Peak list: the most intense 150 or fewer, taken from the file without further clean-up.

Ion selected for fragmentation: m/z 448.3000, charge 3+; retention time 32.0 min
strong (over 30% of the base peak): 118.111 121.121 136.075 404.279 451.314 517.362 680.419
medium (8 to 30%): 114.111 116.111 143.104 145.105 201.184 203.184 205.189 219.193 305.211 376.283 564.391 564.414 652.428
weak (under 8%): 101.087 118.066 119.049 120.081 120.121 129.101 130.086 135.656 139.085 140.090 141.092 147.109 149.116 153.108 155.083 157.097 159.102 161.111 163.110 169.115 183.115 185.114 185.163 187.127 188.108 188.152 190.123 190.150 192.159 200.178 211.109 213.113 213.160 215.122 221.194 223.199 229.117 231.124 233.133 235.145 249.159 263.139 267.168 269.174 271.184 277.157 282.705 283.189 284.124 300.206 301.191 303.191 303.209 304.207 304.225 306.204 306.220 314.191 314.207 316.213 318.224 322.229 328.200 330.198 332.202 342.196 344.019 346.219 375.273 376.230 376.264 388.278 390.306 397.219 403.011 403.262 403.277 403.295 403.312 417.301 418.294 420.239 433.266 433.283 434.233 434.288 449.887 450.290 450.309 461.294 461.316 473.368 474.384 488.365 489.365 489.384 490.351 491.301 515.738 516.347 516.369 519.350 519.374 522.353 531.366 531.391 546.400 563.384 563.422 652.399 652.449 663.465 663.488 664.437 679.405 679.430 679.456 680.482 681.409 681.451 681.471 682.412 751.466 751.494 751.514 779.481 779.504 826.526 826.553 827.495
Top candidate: unassigned

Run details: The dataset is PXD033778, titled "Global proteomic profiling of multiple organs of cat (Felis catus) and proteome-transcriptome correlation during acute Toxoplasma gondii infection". Sample origin: Felis catus. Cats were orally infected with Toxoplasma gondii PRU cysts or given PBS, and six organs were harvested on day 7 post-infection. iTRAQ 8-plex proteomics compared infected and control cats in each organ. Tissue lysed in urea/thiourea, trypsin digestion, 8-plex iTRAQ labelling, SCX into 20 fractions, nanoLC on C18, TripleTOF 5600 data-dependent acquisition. Sample conditions: time: 7 days post-infection. Protease: trypsin. Instrument: TripleTOF 5600.